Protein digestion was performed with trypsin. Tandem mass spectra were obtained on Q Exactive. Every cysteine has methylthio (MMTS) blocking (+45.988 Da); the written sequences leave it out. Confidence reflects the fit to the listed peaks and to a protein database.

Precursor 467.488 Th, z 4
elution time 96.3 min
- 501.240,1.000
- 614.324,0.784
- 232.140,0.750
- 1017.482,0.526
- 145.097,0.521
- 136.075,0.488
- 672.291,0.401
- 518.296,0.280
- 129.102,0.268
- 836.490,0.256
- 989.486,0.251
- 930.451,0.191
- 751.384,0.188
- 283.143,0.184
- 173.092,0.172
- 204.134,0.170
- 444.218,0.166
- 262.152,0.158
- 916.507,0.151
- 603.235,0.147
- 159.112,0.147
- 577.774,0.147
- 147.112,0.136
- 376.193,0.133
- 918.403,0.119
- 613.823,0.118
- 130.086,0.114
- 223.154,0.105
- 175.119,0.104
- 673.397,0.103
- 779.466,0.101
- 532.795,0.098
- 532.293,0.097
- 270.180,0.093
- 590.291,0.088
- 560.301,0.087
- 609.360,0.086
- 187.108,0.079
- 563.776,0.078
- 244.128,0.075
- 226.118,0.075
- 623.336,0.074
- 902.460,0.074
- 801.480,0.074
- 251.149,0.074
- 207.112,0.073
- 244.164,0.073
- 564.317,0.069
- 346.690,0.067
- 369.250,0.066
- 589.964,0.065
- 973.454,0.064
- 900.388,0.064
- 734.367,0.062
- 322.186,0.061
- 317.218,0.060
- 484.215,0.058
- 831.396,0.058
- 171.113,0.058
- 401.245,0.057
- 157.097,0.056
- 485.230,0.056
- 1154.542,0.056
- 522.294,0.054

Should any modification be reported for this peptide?
None to report.

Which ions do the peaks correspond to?
y1 at 175.12; y2 at 232.14; y4 at 444.22; y5 at 501.24; y6 at 614.32; y7 at 751.38; y7++ at 376.19; y10++ at 532.80; y16+++ at 589.96; b2 at 187.11; b9 at 1017.48; y5-NH3 at 484.22; a2 at 159.11; a9 at 989.49

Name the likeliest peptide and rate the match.
1. VSDCVRPITVHIGPDGR 99%

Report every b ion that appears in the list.
b2 and b9.

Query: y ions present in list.
y1, y2, y4, y5, y6, y7, y10 and y16.